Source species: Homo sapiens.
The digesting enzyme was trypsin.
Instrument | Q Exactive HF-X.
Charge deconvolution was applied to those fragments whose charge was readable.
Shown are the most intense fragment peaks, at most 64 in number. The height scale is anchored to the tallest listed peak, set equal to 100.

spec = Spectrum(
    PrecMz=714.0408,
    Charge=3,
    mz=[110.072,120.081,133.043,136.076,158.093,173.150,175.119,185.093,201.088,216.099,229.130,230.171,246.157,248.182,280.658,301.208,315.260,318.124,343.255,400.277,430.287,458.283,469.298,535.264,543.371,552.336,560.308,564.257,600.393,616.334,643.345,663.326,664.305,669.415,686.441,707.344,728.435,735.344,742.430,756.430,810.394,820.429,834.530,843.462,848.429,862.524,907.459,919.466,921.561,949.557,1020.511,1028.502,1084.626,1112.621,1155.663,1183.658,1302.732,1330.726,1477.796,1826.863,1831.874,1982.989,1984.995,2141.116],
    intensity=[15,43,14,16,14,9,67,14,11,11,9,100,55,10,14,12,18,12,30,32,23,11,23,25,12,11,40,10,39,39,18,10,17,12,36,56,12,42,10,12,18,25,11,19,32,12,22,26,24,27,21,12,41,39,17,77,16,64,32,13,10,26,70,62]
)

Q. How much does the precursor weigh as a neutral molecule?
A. 2139.101 Da, found by subtracting 1.00728 from the m/z and multiplying the difference by 3.

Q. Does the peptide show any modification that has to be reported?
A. Yes, list a TMT 6/10/11-plex tag on the N-terminus, a TMT 6/10/11-plex tag on K2 and carbamidomethylation on C13.

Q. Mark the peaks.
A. 120.081 -> immonium F, 133.043 -> immonium C(cam), 136.076 -> immonium Y, 158.093 -> y(1)-NH3, 175.119 -> y(1), 230.171 -> intact tag, 318.124 -> y(2)-NH3, 564.257 -> y(4), 663.326 -> y(5), 810.394 -> y(6), 834.530 -> a(4), 862.524 -> b(4), 921.561 -> a(5), 949.557 -> b(5), 1028.502 -> y(8), 1084.626 -> a(6), 1112.621 -> b(6), 1155.663 -> a(7), 1183.658 -> b(7), 1302.732 -> a(8), 1330.726 -> b(8), 1477.796 -> b(9)

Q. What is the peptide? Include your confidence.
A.
1. [+229.1629]-GK[+229.1629]MSSYAFFVQTC[+57.0215]R, high
2. [+229.1629]-GK[+229.1629]M[+15.9949]SAYAFFVQTC[+57.0215]R, very low